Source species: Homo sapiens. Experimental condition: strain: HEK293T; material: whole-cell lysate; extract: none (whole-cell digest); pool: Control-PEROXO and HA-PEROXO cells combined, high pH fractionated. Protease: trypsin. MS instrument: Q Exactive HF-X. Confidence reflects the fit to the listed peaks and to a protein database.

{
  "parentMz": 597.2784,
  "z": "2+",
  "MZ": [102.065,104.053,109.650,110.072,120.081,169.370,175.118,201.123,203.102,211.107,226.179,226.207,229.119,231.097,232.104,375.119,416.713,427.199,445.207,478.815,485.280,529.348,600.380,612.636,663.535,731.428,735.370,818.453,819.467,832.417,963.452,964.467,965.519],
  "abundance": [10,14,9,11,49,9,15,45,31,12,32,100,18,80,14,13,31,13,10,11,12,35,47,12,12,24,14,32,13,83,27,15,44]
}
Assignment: TEMPC[+45.9877]QALVR
Confidence in the match: 0.90
Other contenders: none
Modifications: methylthio (MMTS) blocking on C5 | Molecular formula: C48H84N14O15S3 | Mass error: +1.7 ppm | Explained intensity: 33% | Cleavages seen: 4 of 9 | Precursor neutral mass: 1192.542 Da | Residues whose order the peaks leave open: T1-E2, C5-V9
Assigned peaks:
104.053,immonium M
175.118,y1
203.102,a2
231.097,b2
416.713,y7^2
735.370,y6
832.417,y7
963.452,y8